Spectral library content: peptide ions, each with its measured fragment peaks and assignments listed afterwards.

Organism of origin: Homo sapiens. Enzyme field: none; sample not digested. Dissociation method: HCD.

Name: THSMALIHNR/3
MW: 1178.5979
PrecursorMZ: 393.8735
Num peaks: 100
110.071 790 imm H
112.087 53 imm R-NH3
115.087 52
120.081 128
122.071 58
129.067 50
129.103 791
130.066 50
130.087 64
132.081 47
136.062 54
136.076 99
143.082 214
146.553 79
147.113 124
156.077 64
157.134 94
158.060 65
158.092 69 y1-NH3
159.091 223
166.061 127
166.097 50
167.093 186
170.060 58
175.119 370 y1
178.264 138
185.165 77
191.085 222
195.088 129
197.129 47
199.108 217
201.105 71
211.120 81 a2
213.614 290 y3^2
215.624 56
219.080 203
221.105 76 b2-H2O
222.087 86
225.100 67
226.119 55
227.100 207
229.101 48 b4^2
239.114 340 b2
252.107 53
255.108 52
261.156 62
262.149 50
270.158 79 y4^2
271.189 128
272.137 93 y2-NH3
289.162 268 y2
290.118 160 int(SMA)
326.147 149 b3
328.671 239
343.172 670
355.704 136
358.145 73
360.192 125 y9^3
362.214 53 y6^2
368.223 47
373.183 231
386.179 50
391.191 135
396.199 110
403.195 48
409.194 127 y3-NH3
411.301 63
422.077 57
426.220 929 y3
427.233 178
430.241 999
438.754 48
439.175 63 b4-H2O
443.300 68
455.167 54
457.185 71 b4
471.251 57 y8^2
471.752 68 y8^2 iso1
510.213 72 b5-H2O
519.229 54
522.233 435
528.222 249 b5
529.240 55
531.236 46
532.317 62
539.304 429 y4
539.398 51
540.299 99
541.281 106
559.285 247
596.310 82
623.297 91 b6-H2O
650.324 242
652.393 214 y5
656.337 596
662.338 48
706.398 52 y6-NH3
723.427 334 y6
880.378 60
987.332 50
Posterior probability: 99%

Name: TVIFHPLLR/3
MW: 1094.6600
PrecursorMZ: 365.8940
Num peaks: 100
110.071 466 imm H
120.081 343 imm F
125.000 175
128.107 67
129.042 126
129.102 142
132.102 184
133.086 129
136.075 107
138.066 44
140.071 46
143.118 79
151.056 91
155.118 57
158.093 37 y1-NH3
166.061 38
169.026 100
171.116 38
172.116 40
173.069 81
173.129 773 a2
175.120 180 y1
177.111 41
178.257 77
185.165 63
191.117 70
195.083 53
196.122 91
197.128 75
199.096 188
201.123 84 b2
211.145 65
213.052 41
217.135 48
219.113 41
230.640 59
233.165 74
238.651 58
249.672 46 y4^2
253.166 89
257.140 111
263.174 36
267.108 37
268.109 42
270.194 48 y2-H2O
271.123 41
272.181 41
278.018 53
281.177 79
281.351 38
285.133 166
288.205 60 y2
299.210 42
309.198 90
318.204 178 y5^2
321.183 79
323.698 47
335.232 50
348.226 47
355.219 74
356.721 61
380.210 73
388.723 49
398.219 110 int(IFH)
401.288 58 y3
412.376 47
419.311 38
425.267 44
432.251 48
438.310 50
440.269 131
445.262 106
446.765 90
447.267 104
454.263 48
460.269 202
460.763 113
468.781 420
481.310 56 y4-NH3
482.778 186
488.264 248
495.221 41
498.340 999 y4
517.256 38
539.248 48
547.335 58
573.352 127
583.278 81
601.354 97
617.389 43
635.400 213 y5
644.377 44
667.380 49
692.400 66
728.480 40
752.030 40
782.469 148 y6
787.839 41
827.386 39
1015.713 42
Posterior probability: 99%

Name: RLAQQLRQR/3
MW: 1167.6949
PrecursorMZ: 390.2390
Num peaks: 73
110.071 185
112.087 237 imm R-NH3
115.087 120
116.071 102
117.515 43
120.081 140
129.103 435
130.086 125
140.081 84
146.551 141
146.563 100
147.114 128
149.023 122
157.109 143 y1-H2O
158.093 132 y1-NH3
173.129 99
175.119 522 y1
178.261 305
183.150 227
190.886 89
209.103 56
241.633 80
253.167 106 b2-NH3
262.200 80
270.194 308 b2
286.153 170 y2-NH3
289.998 94
303.180 260 y2
312.143 323
313.237 113 a3
320.004 88
324.698 120
325.317 101
330.149 99
341.230 585 b3
342.240 100
345.176 118
355.180 155
358.261 172
370.562 135
370.893 176
371.219 146
376.569 124
383.901 107
384.564 923 p-NH3^3
394.932 103
417.254 93
433.777 165 b7^2
434.272 120
442.251 472 y3-NH3
450.262 402 y7^2
450.769 95
461.273 110
469.287 446 b4
470.298 290
478.286 94
498.304 167
506.803 999 y8^2
530.353 98
531.590 90
546.339 108
555.333 649 y4-NH3
564.332 154
580.329 85 b5-NH3
589.891 94
597.352 230 b5
666.376 202
670.877 121
683.402 165 y5-NH3
710.437 135 b6
1013.417 102
1128.606 92
1145.682 97
Posterior probability: 99%

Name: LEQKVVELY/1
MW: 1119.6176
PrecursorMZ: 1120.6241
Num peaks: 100
129.102 186
146.093 73
178.263 60
183.149 55
197.129 33
199.144 34 int(VV)
215.139 135 a2
222.124 23
229.118 40 int(VE)
239.150 274
240.099 35 int(EQ-H2O)
240.134 365
243.134 215 b2
257.161 321 int(QK)
258.109 85 int(EQ)
260.161 32
286.104 23
316.114 39
327.238 42 int(KVV)
328.188 94 int(VVE)
338.219 43
339.203 68
342.204 66 int(VEL)
351.167 43
353.182 29
356.229 124 int(QKV)
368.196 56 int(EQK-H2O)
369.177 38
371.193 447 b3
386.203 50 int(EQK)
387.152 35
388.220 73
392.146 23
396.187 30
410.280 27
437.289 23
438.274 62
441.267 50
450.233 48
452.288 24
455.298 41 int(QKVV)
456.283 47 int(KVVE)
467.264 55
481.275 43 b4-H2O
482.260 46 b4-NH3
485.273 73 int(EQKV)
499.289 254 b4
513.267 63
541.369 29
543.353 63
549.304 23
551.357 25
553.340 45
562.340 24
563.319 36
566.326 46
567.316 36
569.367 100
570.361 130 a5
580.346 462 b5-H2O
581.329 75 b5-NH3
584.339 82
598.356 999 b5
610.321 28
612.354 37
652.411 53
666.420 23
669.431 62 a6
679.416 87 b6-H2O
680.399 86 b6-NH3
697.424 435 b6
709.385 25
711.438 35
727.397 60
741.402 25
750.443 59 y6
798.474 32 a7
808.454 62 b7-H2O
810.510 22
822.467 24
826.467 224 b7
840.486 71
860.495 30 y7-H2O
894.530 32
911.552 48 a8
921.543 31 b8-H2O
939.552 157 b8
973.526 38
1005.615 32
1020.507 22
1022.523 22
1044.648 71
1045.655 121
1056.597 24
1074.668 30
1078.623 27
1085.603 22
1101.672 24
1102.645 163
1103.610 58
Posterior probability: 99%

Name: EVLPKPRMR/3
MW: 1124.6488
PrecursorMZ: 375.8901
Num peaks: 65
120.081 124
129.092 14
129.102 321
130.086 35
136.076 11
138.091 24
140.071 38
142.087 12
146.636 11
147.113 58
156.102 12
158.031 11
166.579 11
175.119 78 y1
178.263 81
183.113 258
185.092 38
201.124 175 a2
211.107 36 b2-H2O
221.129 22
226.119 29
226.155 64 int(PK)
229.118 36 b2
233.165 30
244.128 21
259.727 21
260.197 24
261.156 143
266.468 22
280.161 139 y4^2
289.006 26
293.840 22
294.505 23
316.734 23
344.208 87 y5^2
359.069 23
370.222 21
371.740 21
374.240 57
384.222 62 y6-NH3^2
392.735 999 y6^2
398.732 20
403.210 31
449.276 271 y7^2
466.526 21
474.165 21
498.813 23 y8^2
499.296 20
517.292 33
521.311 64
527.433 20
542.286 124 y4-NH3
559.313 129 y4
560.554 20
570.142 22
602.370 21
628.366 38
670.380 37 y5-NH3
687.422 21
758.167 24
759.564 20
767.433 34 y6-NH3
784.466 21 y6
867.771 22
1064.958 22
Posterior probability: 99%